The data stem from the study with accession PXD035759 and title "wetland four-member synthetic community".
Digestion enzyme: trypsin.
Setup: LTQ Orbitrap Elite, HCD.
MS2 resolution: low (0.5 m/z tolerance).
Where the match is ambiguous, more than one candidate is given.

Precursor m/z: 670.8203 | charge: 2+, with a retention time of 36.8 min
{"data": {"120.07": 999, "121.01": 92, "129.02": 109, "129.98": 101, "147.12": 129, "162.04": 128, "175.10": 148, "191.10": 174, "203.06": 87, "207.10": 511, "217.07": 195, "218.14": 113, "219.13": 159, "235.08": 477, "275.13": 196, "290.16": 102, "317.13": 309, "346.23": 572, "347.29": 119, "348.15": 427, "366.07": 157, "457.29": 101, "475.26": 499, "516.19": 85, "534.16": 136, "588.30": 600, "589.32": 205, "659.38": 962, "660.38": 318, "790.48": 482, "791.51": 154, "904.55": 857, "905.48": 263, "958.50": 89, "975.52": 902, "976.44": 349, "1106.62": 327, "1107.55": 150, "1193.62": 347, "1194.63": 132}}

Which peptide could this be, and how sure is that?
FSMANMAIEAGAK
Est. probability: 99%
Lower-ranked matches: none in contention

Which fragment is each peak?
129.02 (y1-H2O), 147.12 (y1), 207.10 (a2), 217.07 (b2-H2O), 235.08 (b2), 275.13 (y3), 346.23 (y4), 348.15 (b3-H2O), 366.07 (b3), 457.29 (y5-H2O), 475.26 (y5), 534.16 (b5-NH3), 588.30 (y6), 589.32 (y6 isotope), 659.38 (y7), 660.38 (y7 isotope), 790.48 (y8), 791.51 (y8 isotope), 904.55 (y9), 905.48 (y9 isotope), 958.50 (y10-NH3), 975.52 (y10), 976.44 (y10 isotope), 1106.62 (y11), 1107.55 (y11 isotope), 1193.62 (y12)

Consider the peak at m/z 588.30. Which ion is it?
Assignment for m/z 588.30: y6, i.e. the last 6 residues (IEAGAK), charge 1+.

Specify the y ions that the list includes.
y1, y3, y4, y5, y6, y7, y8, y9, y10, y11 and y12.